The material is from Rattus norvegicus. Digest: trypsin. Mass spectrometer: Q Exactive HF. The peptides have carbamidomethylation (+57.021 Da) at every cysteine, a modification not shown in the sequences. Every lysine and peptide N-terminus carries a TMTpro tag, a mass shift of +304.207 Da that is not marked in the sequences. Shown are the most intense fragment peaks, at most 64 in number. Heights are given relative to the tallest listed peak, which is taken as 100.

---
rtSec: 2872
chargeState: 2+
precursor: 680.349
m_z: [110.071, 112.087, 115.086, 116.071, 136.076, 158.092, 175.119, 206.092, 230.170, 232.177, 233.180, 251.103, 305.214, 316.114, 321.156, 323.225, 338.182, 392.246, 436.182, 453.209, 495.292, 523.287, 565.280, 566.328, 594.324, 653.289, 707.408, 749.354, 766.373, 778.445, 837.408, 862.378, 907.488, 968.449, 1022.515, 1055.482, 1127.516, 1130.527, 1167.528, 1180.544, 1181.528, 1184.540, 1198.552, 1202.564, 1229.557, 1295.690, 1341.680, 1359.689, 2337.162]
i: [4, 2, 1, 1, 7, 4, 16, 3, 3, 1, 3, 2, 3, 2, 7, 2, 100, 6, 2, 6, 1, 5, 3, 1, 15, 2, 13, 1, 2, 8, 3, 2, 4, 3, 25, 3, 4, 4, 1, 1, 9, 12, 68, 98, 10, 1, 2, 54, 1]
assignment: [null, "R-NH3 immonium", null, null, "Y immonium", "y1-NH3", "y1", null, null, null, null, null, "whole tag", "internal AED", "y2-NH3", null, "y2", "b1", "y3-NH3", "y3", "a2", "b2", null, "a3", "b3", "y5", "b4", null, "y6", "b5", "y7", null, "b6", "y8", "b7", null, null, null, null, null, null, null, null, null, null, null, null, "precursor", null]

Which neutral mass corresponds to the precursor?
The value is 1358.683 Da, the product of (m/z − 1.00728) and 2.

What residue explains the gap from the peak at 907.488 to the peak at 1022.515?
They sit 115.027 apart, and that matches aspartate (D) (residue mass 115.027).

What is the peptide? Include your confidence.
  SMALAEDYR [99%]